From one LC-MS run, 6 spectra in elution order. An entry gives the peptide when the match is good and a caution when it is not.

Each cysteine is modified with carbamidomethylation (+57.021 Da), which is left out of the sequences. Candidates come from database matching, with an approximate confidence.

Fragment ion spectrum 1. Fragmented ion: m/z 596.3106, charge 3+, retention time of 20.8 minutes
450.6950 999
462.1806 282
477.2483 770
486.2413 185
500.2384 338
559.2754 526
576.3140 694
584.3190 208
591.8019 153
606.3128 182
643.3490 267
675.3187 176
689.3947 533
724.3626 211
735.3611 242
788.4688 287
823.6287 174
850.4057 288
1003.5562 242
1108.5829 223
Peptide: MDKSSVHDVVLVGGSTR (fairly high, 90%)
Matched intensity: 62%
Peaks accounted for: 450.6950 b8++ | 477.2483 y5 | 576.3140 y6 | 689.3947 y7 | 559.2754 y6-NH3 | 500.2384 b9++ | 788.4688 y8 | 606.3128 b11++

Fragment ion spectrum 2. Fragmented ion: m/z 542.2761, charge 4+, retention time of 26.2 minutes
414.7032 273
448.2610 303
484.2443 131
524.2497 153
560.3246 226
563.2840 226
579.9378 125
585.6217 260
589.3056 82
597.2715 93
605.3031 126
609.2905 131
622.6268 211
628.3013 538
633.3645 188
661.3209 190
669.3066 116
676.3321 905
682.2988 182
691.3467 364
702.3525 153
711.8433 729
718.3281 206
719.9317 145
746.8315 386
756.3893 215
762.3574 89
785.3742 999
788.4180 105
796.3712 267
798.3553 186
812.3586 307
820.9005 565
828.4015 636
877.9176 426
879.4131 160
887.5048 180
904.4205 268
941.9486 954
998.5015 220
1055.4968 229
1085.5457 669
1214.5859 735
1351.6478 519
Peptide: AIVGANAFAHESGIHQDGMLK (high, 99%)
Matched intensity: 71%
Peaks accounted for: 785.3742 y14++ | 941.9486 y18++ | 676.3321 y12++ | 1214.5859 y11 | 711.8433 y13++ | 1085.5457 y10 | 828.4015 y7 | 820.9005 y15++ | 628.3013 y18+++ | 1351.6478 y12 | 877.9176 y16++ | 691.3467 y6 | 448.2610 y4 | 414.7032 y7++ | 904.4205 y17-H2O++ | 585.6217 y16+++ | 563.2840 y5 | 998.5015 y9 | 661.3209 y19+++ | 879.4131 b18-H2O++ | 609.2905 y17+++

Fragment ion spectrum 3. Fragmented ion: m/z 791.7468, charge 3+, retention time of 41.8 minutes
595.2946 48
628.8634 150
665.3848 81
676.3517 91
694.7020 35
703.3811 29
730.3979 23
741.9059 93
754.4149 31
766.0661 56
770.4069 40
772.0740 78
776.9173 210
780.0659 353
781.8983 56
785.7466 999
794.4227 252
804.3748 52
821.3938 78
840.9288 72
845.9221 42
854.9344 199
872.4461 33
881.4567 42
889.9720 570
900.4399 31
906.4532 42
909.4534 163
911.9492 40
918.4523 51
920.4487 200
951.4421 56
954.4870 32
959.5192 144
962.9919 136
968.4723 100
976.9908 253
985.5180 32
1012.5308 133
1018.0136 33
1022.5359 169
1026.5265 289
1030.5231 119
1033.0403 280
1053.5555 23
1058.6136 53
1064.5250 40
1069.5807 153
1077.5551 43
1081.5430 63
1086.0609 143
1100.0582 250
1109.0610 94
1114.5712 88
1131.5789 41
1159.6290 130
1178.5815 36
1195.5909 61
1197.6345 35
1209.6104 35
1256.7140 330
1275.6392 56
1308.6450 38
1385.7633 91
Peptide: QYFRPEFLNRLDEMIVFR (high, 99%)
Matched intensity: 66%
Peaks accounted for: 785.7466 parent-H2O+++ | 889.9720 y14++ | 1026.5265 b16++ | 1033.0403 y16-NH3++ | 976.9908 b15++ | 794.4227 y6 | 1100.0582 b17++ | 776.9173 y12++ | 920.4487 b14++ | 854.9344 b13++ | 1022.5359 y8 | 909.4534 y7 | 959.5192 y15-NH3++ | 968.4723 b7 | 676.3517 b10++ | 1114.5712 y17-NH3++ | 665.3848 y5 | 821.3938 b6 | 1081.5430 b8 | 1195.5909 b9 | 1275.6392 y10-NH3 | 951.4421 b7-NH3 | 781.8983 b12-NH3++ | 804.3748 b6-NH3 | 595.2946 b4 | 845.9221 b13-H2O++ | 881.4567 y14-NH3++ | 911.9492 b14-NH3++ | 1064.5250 b8-NH3 | 1178.5815 b9-NH3 | 694.7020 y16+++ | 1018.0136 b16-NH3++ | 703.3811 y11++ | 1053.5555 a8
Apparently also in the isolation window: VPEPTVDETIQILK [z=2] - 1058.6136 y9 | 1209.6104 b11 | 1256.7140 y11 | 1385.7633 y12

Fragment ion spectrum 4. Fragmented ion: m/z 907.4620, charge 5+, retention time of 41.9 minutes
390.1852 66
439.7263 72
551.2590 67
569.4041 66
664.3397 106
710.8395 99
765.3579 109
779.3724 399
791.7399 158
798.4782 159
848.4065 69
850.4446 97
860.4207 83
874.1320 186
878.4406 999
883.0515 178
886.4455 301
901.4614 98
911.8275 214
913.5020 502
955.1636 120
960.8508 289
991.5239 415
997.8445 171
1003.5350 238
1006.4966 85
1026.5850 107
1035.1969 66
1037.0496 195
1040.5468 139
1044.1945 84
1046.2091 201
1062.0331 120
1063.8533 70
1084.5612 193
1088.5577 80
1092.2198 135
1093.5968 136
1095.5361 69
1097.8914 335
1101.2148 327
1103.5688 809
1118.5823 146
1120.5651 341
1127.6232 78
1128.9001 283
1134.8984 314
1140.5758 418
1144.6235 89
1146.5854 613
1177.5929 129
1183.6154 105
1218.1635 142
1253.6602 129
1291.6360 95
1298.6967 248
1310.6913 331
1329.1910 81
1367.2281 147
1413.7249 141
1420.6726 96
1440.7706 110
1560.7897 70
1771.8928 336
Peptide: LGEHNIDVLEGNEQFINAAK(ac)IITHPNFNGNTLDNDIM(ox)LIK (medium, 80%); else LGEHNIDVLEGNEQFINAAKIITHPNFNGNTLDNDIM(ox)LIK(ac) (very low, 10%)
The doubt is over which residue is modified.
Organism: Sus scrofa
Peaks accounted for (first sequence): 878.4406 b8 | 913.5020 y8-CH4SO | 991.5239 b9 | 779.3724 b7 | 1120.5651 b10 | 1771.8928 y31++ | 1298.6967 y12-CH4SO | 1084.5612 y19-H2O++ | 798.4782 y7-CH4SO | 1177.5929 b11 | 1026.5850 y9-CH4SO | 664.3397 b6 | 710.8395 b13++ | 850.4446 a8 | 1420.6726 b13 | 1291.6360 b12 | 860.4207 b8-H2O | 439.7263 b8++ | 848.4065 b15++ | 551.2590 b5 | 569.4041 y5-CH4SO | 390.1852 b7++

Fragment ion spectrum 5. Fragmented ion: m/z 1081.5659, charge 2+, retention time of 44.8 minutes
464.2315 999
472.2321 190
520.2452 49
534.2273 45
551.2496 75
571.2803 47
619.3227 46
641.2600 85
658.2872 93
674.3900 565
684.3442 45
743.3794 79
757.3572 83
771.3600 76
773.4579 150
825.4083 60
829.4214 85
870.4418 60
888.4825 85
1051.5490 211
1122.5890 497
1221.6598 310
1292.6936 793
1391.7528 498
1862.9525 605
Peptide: WIGGEDIVAVAYDVPIPGYK (high, 99%)
Matched intensity: 69%
Peaks accounted for: 1292.6936 y12 | 1862.9525 y18 | 674.3900 y6 | 1391.7528 y13 | 1122.5890 y10 | 1221.6598 y11 | 1051.5490 y9 | 773.4579 y7 | 658.2872 b6 | 888.4825 y8 | 743.3794 a7 | 771.3600 b7 | 870.4418 b8

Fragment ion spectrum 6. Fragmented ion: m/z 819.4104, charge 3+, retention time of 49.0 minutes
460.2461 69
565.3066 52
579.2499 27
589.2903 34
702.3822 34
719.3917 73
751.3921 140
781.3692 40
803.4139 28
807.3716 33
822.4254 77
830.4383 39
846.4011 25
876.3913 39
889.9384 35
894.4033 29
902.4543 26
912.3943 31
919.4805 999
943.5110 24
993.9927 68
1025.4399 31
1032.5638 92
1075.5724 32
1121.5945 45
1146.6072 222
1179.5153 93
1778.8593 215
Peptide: LASCFLDSMATLNLPAWGYGLR (fairly high, 90%)
Matched intensity: 72%
Peaks accounted for: 919.4805 y8 | 1146.6072 y10 | 751.3921 y6 | 1179.5153 b11-H2O | 1032.5638 y9 | 822.4254 y7 | 460.2461 y8++ | 565.3066 y5 | 876.3913 b8-H2O | 807.3716 b7 | 1025.4399 b9 | 894.4033 b8 | 902.4543 y8-NH3

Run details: Species sampled: Arabidopsis thaliana. Sample details: material: rosette leaf, StrepTactin affinity eluate. Protease used: trypsin. Acquisition instrument: Q Exactive.